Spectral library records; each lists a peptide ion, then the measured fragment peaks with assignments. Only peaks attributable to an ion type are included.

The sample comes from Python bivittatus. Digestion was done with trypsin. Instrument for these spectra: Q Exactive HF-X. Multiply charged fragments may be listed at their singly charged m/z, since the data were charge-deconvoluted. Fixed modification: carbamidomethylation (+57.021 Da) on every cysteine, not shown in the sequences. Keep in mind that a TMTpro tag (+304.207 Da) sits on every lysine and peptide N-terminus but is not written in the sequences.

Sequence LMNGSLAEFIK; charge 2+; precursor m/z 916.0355
1831.067(100) <prec+>
451.320(51) <y1+>
418.299(36) <b1+>
1120.599(28) <b8+>
305.214(21) <intact tag>
711.473(20) <y3+>
1267.668(20) <b9+>
991.557(19) <b7+>
807.436(17) <b5+>
549.339(17) <b2+>
564.404(17) <y2+>
920.521(16) <b6+>
911.552(15) <y5+>
390.304(14) <a1+>
1380.753(14) <b10+>
840.515(13) <y4+>
663.382(13) <b3+>
1413.776(10) <y10+>
1168.691(9) <y8+>
720.404(7) <b4+>
902.509(7) <b6-H2O+>
1024.637(6) <y6+>
892.526(5) <a6+>
1239.673(5) <a9+>
120.081(4) <immonium F>
Estimated confidence: 0.99